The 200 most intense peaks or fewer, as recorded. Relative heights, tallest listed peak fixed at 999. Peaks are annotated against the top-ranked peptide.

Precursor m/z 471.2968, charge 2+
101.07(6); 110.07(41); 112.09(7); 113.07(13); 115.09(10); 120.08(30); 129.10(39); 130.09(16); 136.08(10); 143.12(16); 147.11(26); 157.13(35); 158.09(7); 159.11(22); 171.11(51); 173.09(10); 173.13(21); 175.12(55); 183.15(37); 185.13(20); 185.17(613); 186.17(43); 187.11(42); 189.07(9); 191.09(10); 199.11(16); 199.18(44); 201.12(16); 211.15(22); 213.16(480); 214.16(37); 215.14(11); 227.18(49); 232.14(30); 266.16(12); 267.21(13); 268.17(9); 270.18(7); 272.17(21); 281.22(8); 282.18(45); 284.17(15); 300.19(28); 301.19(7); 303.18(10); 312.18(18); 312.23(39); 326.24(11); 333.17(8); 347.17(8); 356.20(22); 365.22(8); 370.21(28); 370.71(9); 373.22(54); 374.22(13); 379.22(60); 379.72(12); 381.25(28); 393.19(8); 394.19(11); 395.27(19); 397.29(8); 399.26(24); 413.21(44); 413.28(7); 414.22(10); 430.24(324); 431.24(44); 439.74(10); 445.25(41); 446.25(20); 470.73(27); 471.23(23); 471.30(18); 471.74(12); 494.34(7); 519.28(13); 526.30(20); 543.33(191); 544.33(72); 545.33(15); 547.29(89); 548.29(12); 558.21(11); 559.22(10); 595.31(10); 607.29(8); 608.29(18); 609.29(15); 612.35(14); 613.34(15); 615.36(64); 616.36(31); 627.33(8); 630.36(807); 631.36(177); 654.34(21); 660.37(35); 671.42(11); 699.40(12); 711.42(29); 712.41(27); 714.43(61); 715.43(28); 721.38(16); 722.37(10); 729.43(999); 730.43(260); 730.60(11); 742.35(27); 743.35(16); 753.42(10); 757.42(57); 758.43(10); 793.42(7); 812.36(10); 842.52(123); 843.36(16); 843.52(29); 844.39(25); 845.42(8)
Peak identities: y7+ 729.43; y6+ 630.36; a2+ 185.17; b2+ 213.16; y4+ 430.24; y7+ isotope 730.43; y5+ 543.33; y6+ isotope 631.36; y8+ 842.52; y1+ 175.12; y3+ 373.22; internal-LG 171.11; internal-LVS-H2O 282.18; y4+ isotope 431.24; y4-NH3+ 413.21; a2+ isotope 186.17; internal-VS 187.11; b3+ 312.23; b2+ isotope 214.16; y8+ isotope 843.52; y7-H2O+ 711.42; internal-LVS 300.19; b4-H2O+ 381.25; y7-NH3+ 712.41; b4+ 399.26; internal-VS-CO 159.11; y3-NH3+ 356.20; internal-SL-CO 173.13; y5-NH3+ 526.30; internal-PT 199.11; internal-LG-CO 143.12; internal-SL 201.12; y6-NH3+ 613.34; y6-H2O+ 612.35; y4-NH3+ isotope 414.22; internal-LGP 268.17; y7++ 365.22; b5-H2O+ 494.34; y1-NH3+ 158.09; internal-LVSL 413.28; immonium R-NH3 112.09
Candidate: VLVSLGPTR - 0.99
Mass error: +9.0 ppm
Matched intensity: 74%
Bond coverage: 7 of 8
From protein: Coenzyme A biosynthesis bifunctional protein CoaBC (coaBC, A0A4P6HGY0)
Residues: 197-205
Neutral mass: 940.579 Da
Order taken from the database: P7-T8
Likely interfering peptide: LLVAVAAAGR/2 at m/z 470.80, with b2+ 227.18; y2+ 232.14; y3+ 303.18; b3+ 326.24; y4+ 374.22; y5+ 445.25; y6+ 544.33; y7+ 615.36; y8+ 714.43

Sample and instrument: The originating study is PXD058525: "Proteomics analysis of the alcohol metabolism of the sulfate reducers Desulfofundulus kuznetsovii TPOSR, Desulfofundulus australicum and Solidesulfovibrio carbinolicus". Sample details: material: cells; genotype: wild type; treatment: electron donor: methanol; dose: 20 mM; medium: sulfate basal medium with cobalt and vitamin B12; time: mid-exponential phase. The digest was prepared with trypsin. The measurements used Orbitrap Exploris 480 as the mass spectrometer and HCD for fragmentation.